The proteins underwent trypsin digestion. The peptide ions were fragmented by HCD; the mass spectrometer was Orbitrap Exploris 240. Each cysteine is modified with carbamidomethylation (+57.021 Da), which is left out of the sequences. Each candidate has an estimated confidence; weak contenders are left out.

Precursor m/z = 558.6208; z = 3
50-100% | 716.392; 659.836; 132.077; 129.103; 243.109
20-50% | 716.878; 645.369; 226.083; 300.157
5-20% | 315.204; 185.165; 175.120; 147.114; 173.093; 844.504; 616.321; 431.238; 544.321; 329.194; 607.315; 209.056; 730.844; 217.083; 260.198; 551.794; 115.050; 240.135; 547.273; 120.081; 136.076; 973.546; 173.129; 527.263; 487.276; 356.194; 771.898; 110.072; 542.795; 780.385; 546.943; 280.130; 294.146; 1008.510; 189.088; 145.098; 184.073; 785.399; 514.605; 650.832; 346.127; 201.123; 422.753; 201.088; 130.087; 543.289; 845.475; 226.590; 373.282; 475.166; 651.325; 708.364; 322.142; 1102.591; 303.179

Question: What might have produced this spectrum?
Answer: NQISEEEKATLQQR
Estimated confidence: 99%
Could also be: none in contention

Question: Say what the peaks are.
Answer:
145.10  internal-AT-CO
173.09  internal-AT
173.13  internal-IS-CO
175.12  y1
189.09  internal-SE-CO
201.12  internal-IS
217.08  internal-SE
226.08  b2-NH3
243.11  b2
303.18  y2
346.13  internal-SEE
356.19  b3
422.75  y7(2+)
431.24  y3
475.17  internal-SEEE
487.28  y8(2+)
542.80  y9-H2O(2+)
543.29  y9-NH3(2+)
544.32  y4
551.79  y9(2+)
607.32  y10-H2O(2+)
616.32  y10(2+)
645.37  y5
650.83  y11-H2O(2+)
651.33  y11-NH3(2+)
659.84  y11(2+)
771.90  y13-NH3(2+)
844.50  y7
973.55  y8
1102.59  y9

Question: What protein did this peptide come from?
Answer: Tetratricopeptide repeat (TPR)-like superfamily protein (At1g78915, F4IBX5), residues 180 to 193 (shared; other genes: 5).

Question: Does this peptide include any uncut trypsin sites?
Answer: 1, namely after K8.